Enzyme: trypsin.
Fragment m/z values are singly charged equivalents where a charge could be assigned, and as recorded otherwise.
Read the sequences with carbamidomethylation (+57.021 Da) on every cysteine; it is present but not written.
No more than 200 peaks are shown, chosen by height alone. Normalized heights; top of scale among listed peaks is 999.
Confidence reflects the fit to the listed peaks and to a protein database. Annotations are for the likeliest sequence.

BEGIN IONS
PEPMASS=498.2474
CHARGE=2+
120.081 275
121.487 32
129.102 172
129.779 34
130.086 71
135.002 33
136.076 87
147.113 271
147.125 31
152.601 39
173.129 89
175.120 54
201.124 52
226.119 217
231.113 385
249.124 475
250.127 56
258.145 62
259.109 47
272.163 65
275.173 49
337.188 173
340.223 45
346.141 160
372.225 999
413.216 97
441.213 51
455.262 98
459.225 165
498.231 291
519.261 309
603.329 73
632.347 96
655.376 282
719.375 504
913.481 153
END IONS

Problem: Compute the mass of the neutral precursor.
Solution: 994.480 Da; that is (m/z − 1.00728) times 2.

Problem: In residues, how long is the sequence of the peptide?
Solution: A total of 8 residues.

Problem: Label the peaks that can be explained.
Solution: 372.225 = y(3), 719.375 = y(6), 249.124 = a(2), 519.261 = y(4), 655.376 = y(6)-CH4SO, 120.081 = immonium F, 147.113 = y(1), 226.119 = int PQ, 129.102 = y(1)-H2O, 459.225 = b(4)-H2O, 346.141 = b(3)-H2O, 455.262 = y(4)-CH4SO, 632.347 = y(5), 173.129 = int SL-CO, 130.086 = y(1)-NH3, 258.145 = y(2)-NH3, 250.127 = a(2) isotope, 201.124 = int SL, 275.173 = y(2), 259.109 = b(2)-H2O

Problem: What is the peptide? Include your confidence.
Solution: {"EFSLM(ox)PQK": "very high"}

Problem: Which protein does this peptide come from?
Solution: Probable oligoribonuclease (LOC113505363, A0A7E5WSM9, Trichoplusia ni), residues 185 to 192.